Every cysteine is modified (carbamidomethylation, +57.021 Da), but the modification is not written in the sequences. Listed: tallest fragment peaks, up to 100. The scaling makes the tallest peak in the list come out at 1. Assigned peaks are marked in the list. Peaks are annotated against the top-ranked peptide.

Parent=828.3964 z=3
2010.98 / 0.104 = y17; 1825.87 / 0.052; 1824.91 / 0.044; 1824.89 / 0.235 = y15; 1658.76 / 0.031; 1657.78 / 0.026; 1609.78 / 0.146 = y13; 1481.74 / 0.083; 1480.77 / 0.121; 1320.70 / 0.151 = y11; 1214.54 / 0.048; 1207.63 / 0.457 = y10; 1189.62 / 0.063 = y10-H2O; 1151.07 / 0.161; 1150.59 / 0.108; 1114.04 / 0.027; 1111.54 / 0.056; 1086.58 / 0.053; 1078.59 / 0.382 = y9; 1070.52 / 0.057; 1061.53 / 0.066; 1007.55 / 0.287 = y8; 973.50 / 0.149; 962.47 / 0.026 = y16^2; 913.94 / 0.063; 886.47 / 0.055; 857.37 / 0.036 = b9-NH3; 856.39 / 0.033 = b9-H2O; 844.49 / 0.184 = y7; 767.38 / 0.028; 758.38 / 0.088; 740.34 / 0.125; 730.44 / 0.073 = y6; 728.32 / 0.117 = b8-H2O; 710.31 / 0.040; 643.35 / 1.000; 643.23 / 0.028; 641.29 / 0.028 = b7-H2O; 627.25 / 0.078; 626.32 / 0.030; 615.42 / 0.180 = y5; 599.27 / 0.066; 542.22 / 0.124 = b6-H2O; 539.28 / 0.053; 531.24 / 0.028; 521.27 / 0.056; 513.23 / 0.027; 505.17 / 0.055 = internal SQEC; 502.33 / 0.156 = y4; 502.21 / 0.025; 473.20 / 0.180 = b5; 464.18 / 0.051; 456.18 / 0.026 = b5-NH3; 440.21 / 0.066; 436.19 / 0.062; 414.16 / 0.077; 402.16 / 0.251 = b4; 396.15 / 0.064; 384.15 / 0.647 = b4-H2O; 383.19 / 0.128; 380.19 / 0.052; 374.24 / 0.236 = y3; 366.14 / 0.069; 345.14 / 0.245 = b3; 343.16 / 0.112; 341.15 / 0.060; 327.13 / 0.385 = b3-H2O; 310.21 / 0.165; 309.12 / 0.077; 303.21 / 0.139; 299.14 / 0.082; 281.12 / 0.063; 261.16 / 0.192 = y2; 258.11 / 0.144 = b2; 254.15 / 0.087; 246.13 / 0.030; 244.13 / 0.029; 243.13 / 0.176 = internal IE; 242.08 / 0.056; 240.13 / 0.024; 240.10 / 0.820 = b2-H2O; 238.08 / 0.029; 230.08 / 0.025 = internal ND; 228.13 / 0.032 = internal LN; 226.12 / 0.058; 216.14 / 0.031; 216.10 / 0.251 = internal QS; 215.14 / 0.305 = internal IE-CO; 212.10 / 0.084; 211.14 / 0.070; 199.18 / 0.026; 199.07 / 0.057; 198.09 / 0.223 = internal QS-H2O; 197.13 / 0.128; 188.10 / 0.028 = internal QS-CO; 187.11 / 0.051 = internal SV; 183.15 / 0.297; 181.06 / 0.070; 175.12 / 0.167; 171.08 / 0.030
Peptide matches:
1) (+42.01)-SQSGASVSQECIEAYNDLKLNK (0.99)
Molecular formula: C103H167N29O40S; Theoretical neutral mass: 2482.1646 Da; Precursor error: +1.1 ppm; Share of listed intensity explained: 57%; Cleavages seen: 17 of 21; Precursor neutral mass: 2482.167 Da; Residues the ladder does not order: S1-Q2, S8-Q9, E10-C11, N21-K22

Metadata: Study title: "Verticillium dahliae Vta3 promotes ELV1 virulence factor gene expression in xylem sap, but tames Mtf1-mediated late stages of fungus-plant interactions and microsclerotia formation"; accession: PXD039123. Taxonomy: Verticillium dahliae JR2. Mycelium grown 5 days in potato dextrose medium; protein extraction, GFP-Trap agarose pull-down, chloroform-methanol extraction, trypsin digest with RapiGest, StageTip cleanup; nanoLC-MS/MS on Q Exactive HF (HCD), MaxQuant/Perseus label-free analysis. Recorded for this sample: strain: JR2; material: mycelium; medium: potato dextrose medium; time: 5 days growth; extract: GFP-Trap pull-down eluate. Proteins were digested with trypsin. Data were collected on Q Exactive HF. These are deconvoluted peaks, so an ion of higher charge, the precursor included, can appear at its 1+ m/z.